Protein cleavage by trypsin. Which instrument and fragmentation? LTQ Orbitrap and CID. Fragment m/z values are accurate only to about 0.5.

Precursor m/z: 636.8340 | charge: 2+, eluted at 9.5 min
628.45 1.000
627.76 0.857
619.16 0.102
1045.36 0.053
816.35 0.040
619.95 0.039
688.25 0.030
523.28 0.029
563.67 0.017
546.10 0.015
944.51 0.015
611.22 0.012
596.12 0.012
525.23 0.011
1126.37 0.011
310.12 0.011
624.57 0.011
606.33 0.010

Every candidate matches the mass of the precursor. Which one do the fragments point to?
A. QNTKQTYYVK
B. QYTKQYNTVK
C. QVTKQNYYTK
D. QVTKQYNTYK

QVTKQYNTYK, choice D.

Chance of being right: 0.99
Fragment ions: 310.12 = y2, 523.28 = y8 2+, 525.23 = y4, 627.76 = p-H2O 2+, 688.25 = y5, 816.35 = y6, 1045.36 = y8